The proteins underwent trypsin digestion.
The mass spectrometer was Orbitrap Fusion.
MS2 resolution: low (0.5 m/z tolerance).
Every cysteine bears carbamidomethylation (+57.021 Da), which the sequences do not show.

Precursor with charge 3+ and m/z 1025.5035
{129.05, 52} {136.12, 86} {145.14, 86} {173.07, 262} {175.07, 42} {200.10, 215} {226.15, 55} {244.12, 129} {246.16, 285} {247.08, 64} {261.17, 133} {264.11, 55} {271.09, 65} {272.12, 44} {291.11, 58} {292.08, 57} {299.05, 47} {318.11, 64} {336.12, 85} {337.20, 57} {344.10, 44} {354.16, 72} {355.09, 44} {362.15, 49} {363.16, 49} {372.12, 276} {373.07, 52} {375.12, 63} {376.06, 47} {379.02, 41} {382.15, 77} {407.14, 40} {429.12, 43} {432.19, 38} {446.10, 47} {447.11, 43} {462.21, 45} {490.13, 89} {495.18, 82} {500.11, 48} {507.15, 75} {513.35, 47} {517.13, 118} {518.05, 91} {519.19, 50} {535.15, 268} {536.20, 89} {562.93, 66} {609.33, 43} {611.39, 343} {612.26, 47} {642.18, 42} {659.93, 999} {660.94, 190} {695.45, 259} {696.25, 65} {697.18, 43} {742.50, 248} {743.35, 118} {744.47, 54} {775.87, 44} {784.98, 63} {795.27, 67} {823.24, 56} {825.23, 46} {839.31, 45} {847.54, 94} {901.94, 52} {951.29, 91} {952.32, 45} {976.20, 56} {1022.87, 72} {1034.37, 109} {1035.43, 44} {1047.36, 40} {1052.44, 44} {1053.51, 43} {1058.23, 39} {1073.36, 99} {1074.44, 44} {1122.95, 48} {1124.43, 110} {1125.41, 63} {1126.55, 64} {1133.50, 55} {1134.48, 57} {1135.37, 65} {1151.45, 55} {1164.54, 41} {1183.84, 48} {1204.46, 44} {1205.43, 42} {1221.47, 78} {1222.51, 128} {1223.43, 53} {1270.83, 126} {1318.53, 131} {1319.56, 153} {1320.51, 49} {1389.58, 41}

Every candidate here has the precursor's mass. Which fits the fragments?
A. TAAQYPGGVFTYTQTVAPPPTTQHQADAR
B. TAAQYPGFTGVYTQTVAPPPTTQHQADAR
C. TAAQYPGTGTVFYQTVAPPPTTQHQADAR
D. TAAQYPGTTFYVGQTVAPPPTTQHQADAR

Answer: C
b and y ions matched in the spectrum: 21 for A, 21 for B, 23 for C and 21 for D.

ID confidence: 0.99
Fragment annotation: 175.07 y1, 246.16 y2, 432.19 y4, 825.23 y7, 1124.43 y10, 1221.47 y11, 611.39 y11(2+), 1318.53 y12, 659.93 y12(2+), 1389.58 y13, 695.45 y13(2+), 1222.51 y23(2+), 1270.83 y24(2+), 173.07 b2, 244.12 b3, 372.12 b4, 535.15 b5, 1047.36 b11, 226.15 b3-18, 354.16 b4-18, 517.13 b5-18, 145.14 a2, 847.54 b9 or y24(3+), 136.12 imm(Y), 373.07 b4 13C, 536.20 b5 13C, 1125.41 y10 13C